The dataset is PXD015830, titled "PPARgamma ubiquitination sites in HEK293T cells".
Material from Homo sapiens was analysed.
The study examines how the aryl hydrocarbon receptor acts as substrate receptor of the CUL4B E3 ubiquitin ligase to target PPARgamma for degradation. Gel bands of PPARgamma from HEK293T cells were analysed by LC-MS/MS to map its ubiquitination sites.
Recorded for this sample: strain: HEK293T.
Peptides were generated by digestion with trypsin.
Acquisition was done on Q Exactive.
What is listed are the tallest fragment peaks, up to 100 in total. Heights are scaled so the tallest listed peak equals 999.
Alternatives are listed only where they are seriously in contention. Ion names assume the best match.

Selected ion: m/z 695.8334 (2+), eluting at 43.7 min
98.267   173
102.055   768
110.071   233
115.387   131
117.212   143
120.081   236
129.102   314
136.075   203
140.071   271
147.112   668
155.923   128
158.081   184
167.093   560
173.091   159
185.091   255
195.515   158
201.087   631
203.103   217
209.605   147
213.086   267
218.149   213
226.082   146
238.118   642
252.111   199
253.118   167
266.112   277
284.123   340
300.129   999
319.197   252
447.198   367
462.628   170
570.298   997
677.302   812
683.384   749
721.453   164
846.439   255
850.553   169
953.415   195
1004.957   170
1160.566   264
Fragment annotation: 570.298: y5 | 102.055: a1 | 683.384: y6 | 147.112: y1 | 201.087: internal AE | 284.123: b3-H2O | 129.102: y1-H2O | 213.086: b2-H2O | 1160.566: y10 | 846.439: y7 | 319.197: y3 | 110.071: imm H | 203.103: a2 | 218.149: y2 | 136.075: imm Y | 173.091: internal TA
Suggested sequence: ETAENYLGH(cam)TAK, fair, 75%
Precursor neutral mass: 1389.652 Da